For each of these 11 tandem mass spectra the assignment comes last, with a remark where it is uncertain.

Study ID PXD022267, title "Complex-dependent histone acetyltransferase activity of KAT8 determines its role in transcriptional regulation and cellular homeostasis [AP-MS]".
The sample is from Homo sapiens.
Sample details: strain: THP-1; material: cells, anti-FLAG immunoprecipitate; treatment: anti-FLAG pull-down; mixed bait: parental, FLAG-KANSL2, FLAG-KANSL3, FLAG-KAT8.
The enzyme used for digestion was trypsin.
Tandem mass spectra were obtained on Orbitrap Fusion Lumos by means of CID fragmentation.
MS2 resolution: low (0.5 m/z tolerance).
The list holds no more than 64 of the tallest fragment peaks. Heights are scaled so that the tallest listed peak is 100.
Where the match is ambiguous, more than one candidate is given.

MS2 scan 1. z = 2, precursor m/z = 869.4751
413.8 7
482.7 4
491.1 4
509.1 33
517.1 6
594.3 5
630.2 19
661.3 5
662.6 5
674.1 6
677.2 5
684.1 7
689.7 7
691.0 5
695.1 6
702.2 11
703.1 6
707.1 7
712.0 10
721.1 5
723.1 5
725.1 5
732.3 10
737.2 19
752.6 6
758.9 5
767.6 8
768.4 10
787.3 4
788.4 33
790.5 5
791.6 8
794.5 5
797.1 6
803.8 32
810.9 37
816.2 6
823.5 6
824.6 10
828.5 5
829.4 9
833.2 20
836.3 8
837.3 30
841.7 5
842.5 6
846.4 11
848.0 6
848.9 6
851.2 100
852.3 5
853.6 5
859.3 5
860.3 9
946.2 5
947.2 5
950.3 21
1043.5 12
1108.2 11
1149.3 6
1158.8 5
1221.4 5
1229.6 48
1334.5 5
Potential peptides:
1) [TMTpro]-VIISAPSADAPM[Oxidation]FV - 0.95
Formula: C73[13C]7H129N15[15N]2O23S; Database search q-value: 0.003; From protein: Glyceraldehyde-3-phosphate dehydrogenase (GAPDH, P04406); Protein positions: 119-132; Observed mass: 1736.936 Da
Interpreted peaks:
  491.1 y4-H2O
  509.1 y4
  517.1 b2
  630.2 b3
  677.2 y6-H2O
  695.1 y6
  788.4 b5
  860.3 precursor-H2O^2
  950.3 y9
  1043.5 b8
  1108.2 y11
  1221.4 y12
  1229.6 b10
  1334.5 y13

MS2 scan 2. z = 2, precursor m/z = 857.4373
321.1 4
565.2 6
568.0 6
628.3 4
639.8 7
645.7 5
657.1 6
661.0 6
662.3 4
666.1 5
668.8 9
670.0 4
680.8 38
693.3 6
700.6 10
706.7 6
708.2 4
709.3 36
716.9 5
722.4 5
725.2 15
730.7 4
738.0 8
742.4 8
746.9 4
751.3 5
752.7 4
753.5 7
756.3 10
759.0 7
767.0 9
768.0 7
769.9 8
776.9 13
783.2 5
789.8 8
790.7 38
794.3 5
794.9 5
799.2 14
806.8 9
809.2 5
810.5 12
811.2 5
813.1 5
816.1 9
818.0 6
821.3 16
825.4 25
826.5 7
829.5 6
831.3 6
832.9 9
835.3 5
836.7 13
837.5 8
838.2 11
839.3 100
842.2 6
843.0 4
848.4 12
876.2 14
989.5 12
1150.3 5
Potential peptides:
1) [TMTpro]-M[Oxidation]LPTIIADNAGYD - 0.60
2) anything else - 0.40
Observed mass: 1712.860 Da
Interpreted peaks:
  565.2 b2
  708.2 y7-NH3
  725.2 y7
  821.3 y8-NH3
  838.2 y8
  876.2 b5
  989.5 b6

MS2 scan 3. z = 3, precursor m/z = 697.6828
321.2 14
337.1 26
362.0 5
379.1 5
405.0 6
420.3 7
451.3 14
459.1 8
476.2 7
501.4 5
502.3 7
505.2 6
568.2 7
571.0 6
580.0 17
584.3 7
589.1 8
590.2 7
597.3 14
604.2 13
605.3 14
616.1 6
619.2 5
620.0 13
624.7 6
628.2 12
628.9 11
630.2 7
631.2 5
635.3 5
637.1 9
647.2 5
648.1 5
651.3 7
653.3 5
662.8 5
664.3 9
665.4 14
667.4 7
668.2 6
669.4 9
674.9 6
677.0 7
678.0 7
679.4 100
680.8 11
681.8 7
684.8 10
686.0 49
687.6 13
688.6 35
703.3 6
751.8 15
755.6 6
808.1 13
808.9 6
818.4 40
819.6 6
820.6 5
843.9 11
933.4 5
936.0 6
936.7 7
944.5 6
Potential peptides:
1) [TMTpro]-VWLDPNETNEIANANS - 0.90
Formula: C84[13C]7H140N22[15N]2O32; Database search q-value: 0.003; From protein: Large ribosomal subunit protein eL19 (RPL19, P84098); Protein positions: 22-37; Observed mass: 2090.027 Da
Interpreted peaks:
  476.2 y5
  580.0 b7^2 or y11-H2O^2
  687.6 b9^2
  703.3 b3
  751.8 b10^2
  818.4 b4
  819.6 b4+i
  843.9 b12^2
  933.4 y9

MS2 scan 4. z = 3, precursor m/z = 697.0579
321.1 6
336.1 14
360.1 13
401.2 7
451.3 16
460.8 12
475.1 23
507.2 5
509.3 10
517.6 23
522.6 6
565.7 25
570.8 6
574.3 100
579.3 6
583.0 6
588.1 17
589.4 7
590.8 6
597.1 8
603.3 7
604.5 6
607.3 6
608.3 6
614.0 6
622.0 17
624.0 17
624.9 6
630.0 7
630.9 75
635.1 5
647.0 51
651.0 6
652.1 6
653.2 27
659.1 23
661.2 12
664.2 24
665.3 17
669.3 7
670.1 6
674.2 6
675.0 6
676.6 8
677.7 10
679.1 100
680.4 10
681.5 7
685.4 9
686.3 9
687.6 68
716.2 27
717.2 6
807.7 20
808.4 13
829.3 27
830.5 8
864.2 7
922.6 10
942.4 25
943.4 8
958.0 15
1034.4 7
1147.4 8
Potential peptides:
1) [TMTpro]-LTTDNANILLQIDNAR - 0.90
Formula: C83[13C]7H154N24[15N]2O30; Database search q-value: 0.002; From protein: Keratin, type I cytoskeletal 10 (KRT10, P13645); Protein positions: 213-228; Observed mass: 2088.152 Da
Interpreted peaks:
  360.1 y3
  460.8 b6^2
  475.1 y4
  574.3 b8^2
  588.1 y5
  630.9 b9^2
  677.7 y12^2
  687.6 b10^2
  716.2 y6
  807.7 b12^2
  829.3 y7
  830.5 y7+i
  922.6 b14^2
  942.4 y8
  943.4 y8+i
  958.0 b15^2
  1034.4 b7
  1147.4 b8

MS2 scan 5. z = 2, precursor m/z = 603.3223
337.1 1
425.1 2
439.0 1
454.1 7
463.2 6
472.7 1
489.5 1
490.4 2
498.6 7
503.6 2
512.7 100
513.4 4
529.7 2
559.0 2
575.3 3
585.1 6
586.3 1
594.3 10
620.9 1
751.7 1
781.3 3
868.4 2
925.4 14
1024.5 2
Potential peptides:
1) [TMTpro]-VETFSGVY - 0.85
2) anything else - 0.15
Formula: C50[13C]7H85N9[15N]2O17; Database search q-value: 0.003; From protein: Small ribosomal subunit protein eS7 (RPS7, P62081); Protein positions: 170-177; Observed mass: 1204.630 Da
Interpreted peaks:
  594.3 precursor-H2O^2
  781.3 b4
  868.4 b5
  925.4 b6
  1024.5 b7

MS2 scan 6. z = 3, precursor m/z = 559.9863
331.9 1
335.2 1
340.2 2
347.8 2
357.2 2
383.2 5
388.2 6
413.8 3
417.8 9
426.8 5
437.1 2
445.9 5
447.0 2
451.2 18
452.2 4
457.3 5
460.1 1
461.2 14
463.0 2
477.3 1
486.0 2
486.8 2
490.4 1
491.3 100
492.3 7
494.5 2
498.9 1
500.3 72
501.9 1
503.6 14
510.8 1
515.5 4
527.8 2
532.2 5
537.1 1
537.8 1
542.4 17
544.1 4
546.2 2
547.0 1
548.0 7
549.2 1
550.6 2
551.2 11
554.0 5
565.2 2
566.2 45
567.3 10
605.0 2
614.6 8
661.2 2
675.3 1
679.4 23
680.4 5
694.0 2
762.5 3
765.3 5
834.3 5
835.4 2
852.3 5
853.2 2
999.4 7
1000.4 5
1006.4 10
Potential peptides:
1) [TMTpro]-NQFASFIDK[TMTpro] - 0.99
Formula: C65[13C]14H122N14[15N]4O21; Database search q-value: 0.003; Observed mass: 1676.937 Da
Interpreted peaks:
  340.2 y3^2
  383.2 b4^2
  413.8 y4^2
  417.8 b5-H2O^2
  426.8 b5^2
  451.2 y1
  452.2 y1+i
  457.3 y5^2
  491.3 b6-H2O^2
  500.3 b6^2
  566.2 y2
  567.3 y2+i
  679.4 y3
  680.4 y3+i
  765.3 b4
  834.3 b5-H2O
  852.3 b5
  853.2 b5+i
  999.4 b6
  1000.4 b6+i

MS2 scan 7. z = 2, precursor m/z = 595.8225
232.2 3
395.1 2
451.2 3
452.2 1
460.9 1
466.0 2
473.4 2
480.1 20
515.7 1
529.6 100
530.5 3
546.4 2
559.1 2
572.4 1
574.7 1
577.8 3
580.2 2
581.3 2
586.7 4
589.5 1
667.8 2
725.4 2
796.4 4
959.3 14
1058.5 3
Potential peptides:
1) [TMTpro]-SLGYAYVN - 0.85
2) anything else - 0.15
Formula: C49[13C]7H84N10[15N]2O16; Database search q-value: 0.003; Observed mass: 1189.630 Da
Interpreted peaks:
  232.2 y2
  395.1 y3
  586.7 precursor-H2O^2
  725.4 b4
  796.4 b5
  959.3 b6
  1058.5 b7

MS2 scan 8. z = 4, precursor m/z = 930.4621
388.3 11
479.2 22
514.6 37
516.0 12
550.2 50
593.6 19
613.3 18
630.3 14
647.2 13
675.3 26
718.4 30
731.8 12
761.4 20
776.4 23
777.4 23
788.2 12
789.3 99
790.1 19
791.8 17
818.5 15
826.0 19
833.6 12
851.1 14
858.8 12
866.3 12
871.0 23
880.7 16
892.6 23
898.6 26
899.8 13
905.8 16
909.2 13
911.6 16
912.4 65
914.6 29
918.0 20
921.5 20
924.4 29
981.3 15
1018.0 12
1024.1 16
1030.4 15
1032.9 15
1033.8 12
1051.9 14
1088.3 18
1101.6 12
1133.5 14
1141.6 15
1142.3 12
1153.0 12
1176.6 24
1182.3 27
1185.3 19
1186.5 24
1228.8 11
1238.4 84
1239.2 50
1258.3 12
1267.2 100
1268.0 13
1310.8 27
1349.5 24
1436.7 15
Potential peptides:
1) [TMTpro]-AEAAAAPAAASGPNQM[Oxidation]SFTFASPTQVFFNGANVR - 0.85
2) anything else - 0.15
Formula: C158[13C]7H249N43[15N]2O51S; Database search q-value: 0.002; From protein: ATP synthase F(1) complex subunit delta, mitochondrial (ATP5F1D, P30049); Protein positions: 23-56; Observed mass: 3717.819 Da
Interpreted peaks:
  514.6 b9^2
  550.2 b10^2
  630.3 y6
  647.2 b4
  675.3 y12^2
  718.4 b5
  761.4 a6
  777.4 y7
  789.3 b6
  909.2 b17^2
  924.4 y8
  1024.1 b19-H2O^2
  1032.9 b19^2
  1142.3 b21^2
  1176.6 b22-H2O^2
  1186.5 b11
  1238.4 y22^2
  1267.2 y23^2
  1310.8 y24^2
  1349.5 y12
  1436.7 y13

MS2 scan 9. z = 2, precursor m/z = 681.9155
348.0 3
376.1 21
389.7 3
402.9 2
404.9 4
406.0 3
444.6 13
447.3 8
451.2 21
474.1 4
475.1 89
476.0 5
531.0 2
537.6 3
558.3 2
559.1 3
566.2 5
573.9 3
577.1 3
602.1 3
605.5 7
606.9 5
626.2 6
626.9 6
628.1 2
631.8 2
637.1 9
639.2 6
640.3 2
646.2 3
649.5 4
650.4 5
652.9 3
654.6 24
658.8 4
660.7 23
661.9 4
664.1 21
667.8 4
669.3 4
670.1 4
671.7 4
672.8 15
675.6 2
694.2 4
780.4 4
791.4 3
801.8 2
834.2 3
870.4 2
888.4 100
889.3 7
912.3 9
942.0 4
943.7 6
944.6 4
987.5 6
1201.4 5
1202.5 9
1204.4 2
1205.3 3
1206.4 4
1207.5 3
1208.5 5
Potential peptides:
1) [TMTpro]-AVPPGADK[TMTpro] - 0.99
Formula: C49[13C]14H105N11[15N]4O17; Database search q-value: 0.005; From protein: Small ribosomal subunit protein eS10 (RPS10, P46783); Protein positions: 131-138; Observed mass: 1361.816 Da
Interpreted peaks:
  376.1 b1
  444.6 y6^2
  447.3 a2
  451.2 y1
  475.1 b2
  476.0 b2+i
  566.2 y2
  637.1 y3
  669.3 b4
  672.8 precursor-H2O^2
  694.2 y4
  870.4 y6-H2O
  888.4 y6
  889.3 y6+i
  912.3 b7
  987.5 y7

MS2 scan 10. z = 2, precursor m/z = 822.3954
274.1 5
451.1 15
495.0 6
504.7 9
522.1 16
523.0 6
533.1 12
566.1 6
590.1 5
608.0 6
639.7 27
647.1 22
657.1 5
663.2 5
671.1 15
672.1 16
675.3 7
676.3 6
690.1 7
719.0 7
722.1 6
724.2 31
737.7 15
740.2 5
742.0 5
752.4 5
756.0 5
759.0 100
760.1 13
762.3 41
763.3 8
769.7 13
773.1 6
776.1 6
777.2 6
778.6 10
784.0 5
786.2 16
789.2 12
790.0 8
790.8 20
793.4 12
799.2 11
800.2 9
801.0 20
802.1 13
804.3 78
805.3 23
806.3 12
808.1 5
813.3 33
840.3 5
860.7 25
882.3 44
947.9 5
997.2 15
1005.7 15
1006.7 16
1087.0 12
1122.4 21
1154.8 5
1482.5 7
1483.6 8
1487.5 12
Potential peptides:
1) [TMTpro]-NIDDGTSDRPYS - 0.99
Formula: C62[13C]7H107N17[15N]2O27; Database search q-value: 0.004; From protein: Large ribosomal subunit protein eL27 (RPL27, P61353); Protein positions: 28-39; Observed mass: 1642.776 Da
Interpreted peaks:
  522.1 y4
  523.0 y4+i
  639.7 b9^2
  647.1 b3
  724.2 y6
  762.3 b4
  763.3 b4+i
  808.1 y7-NH3
  813.3 precursor-H2O^2
  882.3 y8
  997.2 y9
  1122.4 b8

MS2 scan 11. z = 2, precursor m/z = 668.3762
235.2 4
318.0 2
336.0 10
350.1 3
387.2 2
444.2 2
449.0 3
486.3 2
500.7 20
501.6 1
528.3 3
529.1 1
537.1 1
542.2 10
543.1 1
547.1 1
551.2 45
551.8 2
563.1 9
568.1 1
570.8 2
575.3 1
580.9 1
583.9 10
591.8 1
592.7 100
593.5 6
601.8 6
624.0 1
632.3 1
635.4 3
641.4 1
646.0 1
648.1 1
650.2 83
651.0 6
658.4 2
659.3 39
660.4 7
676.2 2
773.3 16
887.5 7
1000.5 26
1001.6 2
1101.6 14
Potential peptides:
1) [TMTpro]-NQILNLTTD - 0.99
Formula: C51[13C]7H99N13[15N]2O20; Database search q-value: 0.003; From protein: Keratin, type I cytoskeletal 10 (KRT10, P13645); Protein positions: 208-216; Observed mass: 1334.738 Da
Interpreted peaks:
  235.2 y2
  336.0 y3
  449.0 y4
  563.1 y5
  659.3 precursor-H2O^2
  773.3 b4
  887.5 b5
  1000.5 b6
  1001.6 b6+i
  1101.6 b7